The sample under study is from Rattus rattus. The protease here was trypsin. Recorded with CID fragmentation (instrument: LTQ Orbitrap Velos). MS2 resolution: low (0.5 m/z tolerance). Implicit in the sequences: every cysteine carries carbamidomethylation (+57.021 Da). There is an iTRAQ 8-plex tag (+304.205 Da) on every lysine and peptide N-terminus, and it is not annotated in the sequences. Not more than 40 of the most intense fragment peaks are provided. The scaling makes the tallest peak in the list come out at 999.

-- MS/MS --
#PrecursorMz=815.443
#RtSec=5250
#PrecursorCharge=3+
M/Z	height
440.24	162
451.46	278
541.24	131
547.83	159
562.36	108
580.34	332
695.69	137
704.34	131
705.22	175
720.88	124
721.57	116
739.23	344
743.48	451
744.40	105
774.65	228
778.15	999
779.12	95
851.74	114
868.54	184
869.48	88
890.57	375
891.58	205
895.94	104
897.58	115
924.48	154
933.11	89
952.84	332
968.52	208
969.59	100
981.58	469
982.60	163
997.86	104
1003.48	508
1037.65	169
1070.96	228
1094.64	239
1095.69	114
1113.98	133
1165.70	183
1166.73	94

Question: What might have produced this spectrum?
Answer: DGDLYILAQNFFYEK (prob. 90%)

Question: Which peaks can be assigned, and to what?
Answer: y1 (451.46); b7 2+ (547.83); y2-H2O (562.36); y2 (580.34); b10 2+ (704.34); y3 (743.48); y3 isotope (744.40); b11 2+ (778.15); b12 2+ (851.74); b5 (868.54); b5 isotope (869.48); y4 (890.57); y4 isotope (891.58); b13 2+ (933.11); b6 (981.58); b6 isotope (982.60); b14 2+ (997.86); y5 (1037.65); b7 (1094.64); b7 isotope (1095.69); b8 (1165.70); b8 isotope (1166.73)

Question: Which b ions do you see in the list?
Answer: b5, b6, b7, b8, b10, b11, b12, b13 and b14.

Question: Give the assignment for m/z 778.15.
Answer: The annotation at m/z 778.15 is b11 2+, which stands for the first 11 residues (DGDLYILAQNF), charge 2+.